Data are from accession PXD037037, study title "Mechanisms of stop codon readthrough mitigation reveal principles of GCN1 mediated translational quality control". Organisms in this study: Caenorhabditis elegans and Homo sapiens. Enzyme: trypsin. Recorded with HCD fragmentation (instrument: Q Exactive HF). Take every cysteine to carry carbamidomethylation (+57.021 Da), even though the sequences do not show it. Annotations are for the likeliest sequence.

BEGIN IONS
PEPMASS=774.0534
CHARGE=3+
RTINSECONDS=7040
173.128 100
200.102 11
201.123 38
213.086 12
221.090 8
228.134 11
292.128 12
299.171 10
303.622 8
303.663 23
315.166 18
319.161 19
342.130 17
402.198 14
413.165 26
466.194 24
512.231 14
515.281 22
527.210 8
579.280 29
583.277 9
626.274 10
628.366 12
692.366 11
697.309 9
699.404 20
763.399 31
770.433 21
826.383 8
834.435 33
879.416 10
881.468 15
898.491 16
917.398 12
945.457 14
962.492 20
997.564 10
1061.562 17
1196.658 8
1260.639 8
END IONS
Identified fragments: y3 +GDK = 319.161; y4 +M(+15.99) = 466.194; y5 +L = 579.280; y6 +I = 692.366; y7 +A = 763.399; y8 +A = 834.435; y9 +Q = 962.492; y10 +V = 1061.562; b2 +SI = 201.123; b3 +N = 315.166; b8 = 826.383; y4-CH4SO = 402.198; y5-CH4SO = 515.281; y6-CH4SO = 628.366; y7-CH4SO = 699.404; y8-CH4SO = 770.433; y9-CH4SO = 898.491; y9-NH3 = 945.457; y10-CH4SO = 997.564; y13-CH4SO = 1196.658; b9-H2O = 879.416; a2 = 173.128; internal QA = 200.102; internal PD = 213.086; internal YG = 221.090; internal IN = 228.134; internal AYG = 292.128; internal AVQ = 299.171; internal PDE = 342.130; internal PDEA = 413.165; internal PDEAV = 512.231
Interpretation: SINPDEAVAYGAAVQAAILM(+15.99)GDK [near certain, 99%]
Mods: oxidation on M20; Precursor error: -1.4 ppm; Intensity explained: 86%; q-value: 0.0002